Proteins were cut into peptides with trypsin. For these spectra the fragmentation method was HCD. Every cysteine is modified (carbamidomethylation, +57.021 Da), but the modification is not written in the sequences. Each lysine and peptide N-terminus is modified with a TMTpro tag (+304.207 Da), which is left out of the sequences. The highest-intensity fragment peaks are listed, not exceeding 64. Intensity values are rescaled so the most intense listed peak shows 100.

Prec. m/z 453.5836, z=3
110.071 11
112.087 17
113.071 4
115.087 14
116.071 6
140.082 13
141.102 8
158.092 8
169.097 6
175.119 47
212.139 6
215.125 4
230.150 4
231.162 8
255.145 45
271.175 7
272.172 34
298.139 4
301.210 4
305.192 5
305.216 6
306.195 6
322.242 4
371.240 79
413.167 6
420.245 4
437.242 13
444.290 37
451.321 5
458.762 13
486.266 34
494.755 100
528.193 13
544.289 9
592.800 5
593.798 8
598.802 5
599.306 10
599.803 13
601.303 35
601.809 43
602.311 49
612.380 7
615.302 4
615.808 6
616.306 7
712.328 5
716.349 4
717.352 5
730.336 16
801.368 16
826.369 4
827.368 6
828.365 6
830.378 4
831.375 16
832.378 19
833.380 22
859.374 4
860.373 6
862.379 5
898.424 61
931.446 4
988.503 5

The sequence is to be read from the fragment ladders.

The precursor's neutral mass is 1357.729 Da, given m/z 453.5836 and charge 3+.

From a start of water plus a proton (19.018), the y ions read from the C-terminal end:
y1 175.119: +156.101 = R
y2 272.172: +97.053 = P
y3 371.240: +99.068 = V
y4 486.266: +115.026 = D
y6 730.336: +244.070 = maybe D + E, or M(+15.99) + P; order not shown
y7 801.368: +71.032 = A
y8 898.424: +97.056 = P
Beyond the last y ion, up to the whole peptide (MH+): 460.31 = R with the terminal +304.21

Partial sequence: RPA<gap 244.070>DVPR.

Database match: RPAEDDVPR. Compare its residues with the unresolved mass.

244.070 = ED (calculated 244.070)
Total: 1357.727 Da calculated, 1357.729 Da from the precursor.

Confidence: 99%
Fragment matches: 494.76 [b6++], 371.24 [y3], 898.42 [y8], 175.12 [y1], 255.15 [y2-NH3], 272.17 [y2], 486.27 [y4], 112.09 [Imm-R-NH3], 801.37 [y7], 730.34 [y6], 437.24 [b5++], 528.19 [internal PAEDD], 544.29 [b7++], 158.09 [y1-NH3], 231.16 [b1++], 141.10 [internal PA-CO], 271.18 [b2-NH3++], 612.38 [b3-NH3], 413.17 [internal PAED], 305.22 [intact tag], 169.10 [internal PA], 712.33 [y6-H2O], 988.50 [b6], 298.14 [internal PAE]